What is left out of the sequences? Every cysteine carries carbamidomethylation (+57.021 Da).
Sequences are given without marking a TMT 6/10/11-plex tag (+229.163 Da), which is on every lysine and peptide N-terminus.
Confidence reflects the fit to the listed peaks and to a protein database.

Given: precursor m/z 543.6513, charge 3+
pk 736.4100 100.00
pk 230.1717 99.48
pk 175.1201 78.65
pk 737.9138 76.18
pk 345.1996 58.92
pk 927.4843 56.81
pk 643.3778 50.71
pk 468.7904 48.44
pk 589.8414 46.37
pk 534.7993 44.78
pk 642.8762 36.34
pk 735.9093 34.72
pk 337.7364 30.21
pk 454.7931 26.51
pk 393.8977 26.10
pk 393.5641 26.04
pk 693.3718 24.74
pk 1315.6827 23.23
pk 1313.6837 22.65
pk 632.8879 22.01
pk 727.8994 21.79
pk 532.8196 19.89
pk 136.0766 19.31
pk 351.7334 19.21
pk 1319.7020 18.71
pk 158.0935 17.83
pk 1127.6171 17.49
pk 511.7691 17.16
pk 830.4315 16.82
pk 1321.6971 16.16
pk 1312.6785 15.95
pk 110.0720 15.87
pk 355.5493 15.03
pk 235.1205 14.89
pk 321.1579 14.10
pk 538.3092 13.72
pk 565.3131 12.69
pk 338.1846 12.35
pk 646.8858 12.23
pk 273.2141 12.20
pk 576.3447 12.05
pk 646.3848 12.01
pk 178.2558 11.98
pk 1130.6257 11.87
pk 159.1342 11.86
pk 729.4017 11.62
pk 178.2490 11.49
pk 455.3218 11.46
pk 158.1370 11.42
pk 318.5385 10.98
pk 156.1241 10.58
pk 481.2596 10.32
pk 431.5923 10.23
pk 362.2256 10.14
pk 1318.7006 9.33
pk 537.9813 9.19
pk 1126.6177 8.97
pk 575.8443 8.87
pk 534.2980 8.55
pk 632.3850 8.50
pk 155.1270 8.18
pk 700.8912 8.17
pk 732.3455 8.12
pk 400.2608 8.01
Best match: DKPHQNLYR - 0.99
Theoretical neutral mass: 1627.9200 Da
Explained intensity: 45%
Backbone bonds with an ion: 8 of 8
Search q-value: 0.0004
Protein's organism: Desulfitobacterium hafniense
Measured neutral mass: 1627.932 Da
Interpreted peaks: 110.0720: Imm-H | 136.0766: Imm-Y | 158.0935: y(1)-NH3 | 175.1201: y(1) | 230.1717: cleaved tag | 321.1579: y(2)-NH3 | 338.1846: y(2) | 345.1996: b(1) | 351.7334: b(2)++ | 400.2608: b(3)++ | 468.7904: b(4)++ | 532.8196: b(5)++ | 565.3131: y(4) | 589.8414: b(6)++ | 642.8762: y(8)++ | 643.3778: y(8)++ isotope | 646.3848: b(7)++ | 646.8858: b(7)++ isotope | 693.3718: y(5) | 830.4315: y(6) | 927.4843: y(7)

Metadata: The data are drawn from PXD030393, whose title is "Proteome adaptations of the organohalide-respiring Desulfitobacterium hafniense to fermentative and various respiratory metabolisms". Source species: Desulfitobacterium hafniense DCB-2. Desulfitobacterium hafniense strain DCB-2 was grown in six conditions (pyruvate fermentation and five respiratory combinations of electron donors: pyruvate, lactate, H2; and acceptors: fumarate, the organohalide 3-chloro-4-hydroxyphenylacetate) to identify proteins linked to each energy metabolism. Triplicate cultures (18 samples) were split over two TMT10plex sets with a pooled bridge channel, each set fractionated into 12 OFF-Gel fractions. Recorded for this sample: strain: DCB-2; material: cells; extract: OFF-Gel peptide fraction; fraction: 12. Digested with trypsin. For these measurements the instrument was Orbitrap Fusion Lumos and fragmentation was done by HCD.